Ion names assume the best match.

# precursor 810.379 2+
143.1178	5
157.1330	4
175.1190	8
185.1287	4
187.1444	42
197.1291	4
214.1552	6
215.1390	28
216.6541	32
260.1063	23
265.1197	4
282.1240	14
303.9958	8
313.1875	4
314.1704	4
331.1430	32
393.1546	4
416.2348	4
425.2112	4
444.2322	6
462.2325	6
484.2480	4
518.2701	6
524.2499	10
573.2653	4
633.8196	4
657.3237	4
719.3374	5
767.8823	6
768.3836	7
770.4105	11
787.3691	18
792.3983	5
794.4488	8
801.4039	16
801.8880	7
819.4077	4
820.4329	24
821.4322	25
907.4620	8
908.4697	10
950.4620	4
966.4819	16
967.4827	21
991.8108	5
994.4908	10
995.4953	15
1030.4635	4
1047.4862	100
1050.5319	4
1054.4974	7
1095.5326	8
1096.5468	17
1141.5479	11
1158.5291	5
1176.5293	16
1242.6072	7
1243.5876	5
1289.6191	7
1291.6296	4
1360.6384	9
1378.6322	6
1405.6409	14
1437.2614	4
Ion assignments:
- y1, 175.1190
- b2, 260.1063
- int. QAL, 313.1875
- int. ALE, 314.1704
- b3, 331.1430
- a4, 416.2348
- b4, 444.2322
- y9(2+), 524.2499
- b5, 573.2653
- y7, 787.3691
- y9-17, 1030.4635
- y9, 1047.4862
- y10-18, 1158.5291
- y10, 1176.5293
- y11, 1289.6191
- y12, 1360.6384
Peptide matches:
  MQALEPYPANENSR (prob. 90%)
Elemental formula: C68H106N20O24S
Intensity explained: 35%
Protein: mRNA cap guanine-N(7) methyltransferase (RNMT, A6H761)
Location: 416-429
Species: Bos taurus
Neutral mass: 1618.743 Da
Order not shown by the fragments: M1-Q2, P6-Y7, P8-S13

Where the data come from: Species of origin: Bos taurus. Sample conditions: material: testes parenchyma. Proteolysis: trypsin. Peptides were fragmented with HCD and the spectra were recorded on Q Exactive.